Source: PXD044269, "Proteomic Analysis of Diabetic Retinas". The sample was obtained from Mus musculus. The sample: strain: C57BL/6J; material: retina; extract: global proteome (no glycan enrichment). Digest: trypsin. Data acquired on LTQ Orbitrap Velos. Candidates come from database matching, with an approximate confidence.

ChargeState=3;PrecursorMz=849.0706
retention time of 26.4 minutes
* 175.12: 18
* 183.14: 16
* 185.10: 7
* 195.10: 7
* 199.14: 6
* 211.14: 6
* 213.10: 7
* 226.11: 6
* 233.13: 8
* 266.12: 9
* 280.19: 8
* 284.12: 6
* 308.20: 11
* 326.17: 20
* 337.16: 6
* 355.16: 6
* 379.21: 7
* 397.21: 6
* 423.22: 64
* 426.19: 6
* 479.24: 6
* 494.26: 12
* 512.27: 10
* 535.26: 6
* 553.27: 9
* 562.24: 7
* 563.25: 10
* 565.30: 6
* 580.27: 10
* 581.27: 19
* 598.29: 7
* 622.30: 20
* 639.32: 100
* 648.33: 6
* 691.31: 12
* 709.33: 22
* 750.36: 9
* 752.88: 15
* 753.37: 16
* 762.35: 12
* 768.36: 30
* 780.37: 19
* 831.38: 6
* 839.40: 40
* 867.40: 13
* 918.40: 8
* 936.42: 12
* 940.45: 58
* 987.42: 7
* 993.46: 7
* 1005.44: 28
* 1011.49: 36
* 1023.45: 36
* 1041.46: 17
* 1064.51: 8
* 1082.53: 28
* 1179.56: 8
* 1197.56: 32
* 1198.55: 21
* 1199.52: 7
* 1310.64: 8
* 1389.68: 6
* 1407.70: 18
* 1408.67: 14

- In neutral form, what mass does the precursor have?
  First m/z − 1.00728, then × 3: 2544.190 Da.

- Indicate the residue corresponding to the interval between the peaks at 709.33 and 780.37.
  Here the gap is 71.04, a match for alanine (A) with its residue mass of 71.04.

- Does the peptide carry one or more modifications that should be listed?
  Modifications to report: none.

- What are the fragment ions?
  * 639.32 = y5
* 423.22 = internal PPID
* 940.45 = y8
* 839.40 = y7
* 1023.45 = b11-H2O
* 1011.49 = y9
* 1197.56 = y11
* 768.36 = y6
* 1082.53 = y10
* 709.33 = b7
* 326.17 = internal PID
* 622.30 = y5-NH3
* 780.37 = b8
* 581.27 = b6
* 1407.70 = y13
* 175.12 = y1
* 1041.46 = b11
* 752.88 = y14^2
* 867.40 = b9
* 691.31 = b7-H2O
* 762.35 = b8-H2O
* 494.26 = internal PPIDA
* 936.42 = b10-H2O
* 308.20 = internal PPI
* 563.25 = b6-H2O
* 750.36 = y6-H2O
* 553.27 = a6
* 1064.51 = y10-H2O
* 1310.64 = y12
* 379.21 = y3
* 397.21 = internal PIDA
* 565.30 = internal PPIDAA
* 355.16 = b4-H2O
* 284.12 = b3-H2O
* 337.16 = internal AHQ
* 211.14 = internal PI
* 1389.68 = y13-H2O

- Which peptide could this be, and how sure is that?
  1) ETAAAHQASSSPPIDAATAEPYGFR | 99%

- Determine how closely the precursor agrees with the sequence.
  A theoretical m/z of 849.0700 puts the error at +0.7 ppm.

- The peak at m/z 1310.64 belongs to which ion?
  m/z 1310.64 is due to y12, that is, the last 12 residues (IDAATAEPYGFR), charge 1+.

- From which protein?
  Microtubule-associated protein 1B (Map1b, P14873), residues 1805 to 1829.